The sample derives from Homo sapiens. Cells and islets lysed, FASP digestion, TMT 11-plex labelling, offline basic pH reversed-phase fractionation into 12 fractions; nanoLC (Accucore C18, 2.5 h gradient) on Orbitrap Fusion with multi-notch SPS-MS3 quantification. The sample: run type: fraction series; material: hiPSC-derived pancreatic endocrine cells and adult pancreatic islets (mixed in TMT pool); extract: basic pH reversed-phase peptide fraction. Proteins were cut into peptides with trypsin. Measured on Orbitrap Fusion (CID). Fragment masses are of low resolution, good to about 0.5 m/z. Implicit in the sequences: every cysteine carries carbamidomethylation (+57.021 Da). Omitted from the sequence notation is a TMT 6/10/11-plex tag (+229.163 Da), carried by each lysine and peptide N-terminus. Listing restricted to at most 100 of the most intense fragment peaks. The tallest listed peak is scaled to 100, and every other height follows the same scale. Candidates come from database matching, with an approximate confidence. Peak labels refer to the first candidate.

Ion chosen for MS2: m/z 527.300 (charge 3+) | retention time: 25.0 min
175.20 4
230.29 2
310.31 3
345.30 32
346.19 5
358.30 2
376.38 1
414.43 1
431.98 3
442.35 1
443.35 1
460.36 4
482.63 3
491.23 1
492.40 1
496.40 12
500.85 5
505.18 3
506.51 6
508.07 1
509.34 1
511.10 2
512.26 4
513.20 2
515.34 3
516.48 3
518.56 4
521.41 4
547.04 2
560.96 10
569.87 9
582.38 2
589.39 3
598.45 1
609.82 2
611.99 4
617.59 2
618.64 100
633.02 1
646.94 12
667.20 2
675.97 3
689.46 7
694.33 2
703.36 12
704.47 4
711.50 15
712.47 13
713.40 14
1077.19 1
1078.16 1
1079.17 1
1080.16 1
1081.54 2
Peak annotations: 175.20 = y1+, 345.30 = y3+, 460.36 = y4+, 589.39 = y5+, 611.99 = y8++, 358.30 = b1+, 431.98 = b3++, 496.40 = b4++, 560.96 = b5++, 618.64 = b6++, 646.94 = b7++, 703.36 = b8++, 521.41 = precursor-H2O+++
Peptide: QFKEEDGLR
Chance of being right: 99%
Modifications: only the fixed ones | Elemental formula: C64[13C]8H116N16[15N]2O21 | Monoisotopic mass: 1578.8772 Da | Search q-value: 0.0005 | Protein match: Vesicle-associated membrane protein-associated protein B/C (VAPB, O95292) | Residues: 189-197 | Organism: Homo sapiens | Observed mass: 1578.878 Da | Residues the ladder does not order: F2-K3